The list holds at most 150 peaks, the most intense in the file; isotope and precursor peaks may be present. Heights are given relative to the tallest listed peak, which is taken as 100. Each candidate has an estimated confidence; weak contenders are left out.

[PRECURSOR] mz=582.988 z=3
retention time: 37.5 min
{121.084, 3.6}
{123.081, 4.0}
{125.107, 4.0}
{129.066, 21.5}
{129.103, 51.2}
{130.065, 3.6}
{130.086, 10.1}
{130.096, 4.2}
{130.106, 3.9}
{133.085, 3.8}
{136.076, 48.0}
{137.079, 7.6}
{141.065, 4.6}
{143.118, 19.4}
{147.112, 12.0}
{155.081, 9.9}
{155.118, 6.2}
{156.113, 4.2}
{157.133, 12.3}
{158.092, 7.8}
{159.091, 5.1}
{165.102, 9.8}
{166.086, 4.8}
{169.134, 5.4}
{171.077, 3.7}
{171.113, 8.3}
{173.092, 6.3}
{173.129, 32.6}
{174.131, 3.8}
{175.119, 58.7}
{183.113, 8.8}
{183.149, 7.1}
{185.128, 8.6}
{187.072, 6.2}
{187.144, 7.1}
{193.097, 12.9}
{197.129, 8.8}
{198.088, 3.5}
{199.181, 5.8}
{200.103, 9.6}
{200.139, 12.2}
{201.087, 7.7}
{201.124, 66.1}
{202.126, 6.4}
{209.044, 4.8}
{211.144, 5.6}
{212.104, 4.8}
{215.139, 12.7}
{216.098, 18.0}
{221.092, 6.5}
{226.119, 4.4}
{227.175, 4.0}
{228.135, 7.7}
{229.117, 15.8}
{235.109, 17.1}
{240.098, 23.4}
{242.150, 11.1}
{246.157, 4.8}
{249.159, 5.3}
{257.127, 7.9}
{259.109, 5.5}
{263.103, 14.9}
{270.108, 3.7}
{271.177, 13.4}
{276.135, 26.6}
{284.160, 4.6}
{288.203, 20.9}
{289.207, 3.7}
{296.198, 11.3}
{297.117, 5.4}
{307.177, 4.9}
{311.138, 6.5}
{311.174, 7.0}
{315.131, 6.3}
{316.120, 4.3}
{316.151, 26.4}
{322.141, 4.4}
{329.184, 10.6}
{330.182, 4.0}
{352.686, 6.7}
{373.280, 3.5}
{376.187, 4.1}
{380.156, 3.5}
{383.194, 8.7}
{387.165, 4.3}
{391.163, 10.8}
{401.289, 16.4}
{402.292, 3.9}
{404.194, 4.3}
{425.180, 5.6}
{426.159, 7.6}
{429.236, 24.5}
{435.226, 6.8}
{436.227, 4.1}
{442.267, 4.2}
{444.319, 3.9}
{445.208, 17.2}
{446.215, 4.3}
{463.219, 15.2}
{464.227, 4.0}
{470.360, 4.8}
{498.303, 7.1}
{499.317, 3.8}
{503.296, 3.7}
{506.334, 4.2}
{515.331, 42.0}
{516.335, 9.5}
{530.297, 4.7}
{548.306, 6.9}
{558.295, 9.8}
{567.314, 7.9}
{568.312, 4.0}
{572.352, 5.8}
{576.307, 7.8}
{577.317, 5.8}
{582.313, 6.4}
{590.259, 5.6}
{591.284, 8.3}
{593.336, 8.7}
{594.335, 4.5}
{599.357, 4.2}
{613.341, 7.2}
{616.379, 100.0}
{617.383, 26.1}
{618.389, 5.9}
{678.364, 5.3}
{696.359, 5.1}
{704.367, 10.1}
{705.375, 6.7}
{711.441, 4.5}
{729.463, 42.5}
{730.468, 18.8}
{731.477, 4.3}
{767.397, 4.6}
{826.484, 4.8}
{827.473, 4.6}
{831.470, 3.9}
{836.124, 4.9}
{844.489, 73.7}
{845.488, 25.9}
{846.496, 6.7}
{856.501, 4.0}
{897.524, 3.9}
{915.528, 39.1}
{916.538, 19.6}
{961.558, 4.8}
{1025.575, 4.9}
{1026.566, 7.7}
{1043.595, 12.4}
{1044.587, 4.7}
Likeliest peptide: ISLDFQQADITNILR
How sure: very strong, 99%
Molecular formula: C77H127N21O25 | Theoretical neutral mass: 1745.9312 Da | Matched intensity: 62% | Backbone bonds with an ion: 12 of 14 | Protein's organism: Nitrospira moscoviensis
Peak annotations: y1-NH3 = 158.092; a2 = 173.129; a2 iso1 = 174.131; y1 = 175.119; b2-H2O = 183.113; internal-AD = 187.072; internal-IT-CO = 187.144; internal-IT-H2O = 197.129; internal-TN-H2O = 198.088; internal-IL-CO = 199.181; internal-QA = 200.103; internal-NI-CO = 200.139; b2 = 201.124; b2 iso1 = 202.126; internal-IT = 215.139; internal-TN = 216.098; internal-IL = 227.175; internal-NI = 228.135; internal-LD = 229.117; internal-DF-CO = 235.109; internal-QQ = 257.127; internal-DF = 263.103; y2-NH3 = 271.177; internal-FQ = 276.135; y2 = 288.203; y2 iso1 = 289.207; b3-H2O = 296.198; internal-ITN-H2O = 311.174; internal-QAD = 315.131; internal-SLD = 316.151; internal-ITN = 329.184; internal-LDF = 376.187; internal-DFQ = 391.163; y3 = 401.289; y3 iso1 = 402.292; internal-FQQ = 404.194; b4 = 429.236; internal-ITNI = 442.267; internal-SLDF = 463.219; internal-SLDF iso1 = 464.227; y4-NH3 = 498.303; y4 = 515.331; y4 iso1 = 516.335; a5 = 548.306; b5-H2O = 558.295; b5 = 576.307; y5-NH3 = 599.357; y5 = 616.379; y5 iso1 = 617.383; y5 iso2 = 618.389; b6 = 704.367; b6 iso1 = 705.375; y6 = 729.463; y6 iso1 = 730.468; y6 iso2 = 731.477; y7-H2O = 826.484; y7 = 844.489; y7 iso1 = 845.488; y7 iso2 = 846.496; y8-H2O = 897.524; y8 = 915.528; y8 iso1 = 916.538; y9-H2O = 1025.575; y9-NH3 = 1026.566; y9 = 1043.595

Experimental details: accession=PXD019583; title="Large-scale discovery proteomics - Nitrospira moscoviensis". The sample comes from Nitrospira moscoviensis. The sample: strain: M-1; genome: NZ_CP011801.1; material: cells; medium: NOB mineral salts medium with nitrite; setting: membrane bioreactor, steady state; extract: membrane protein fraction (DDM solubilised). The digesting enzyme was trypsin. The mass spectrometer was Q Exactive.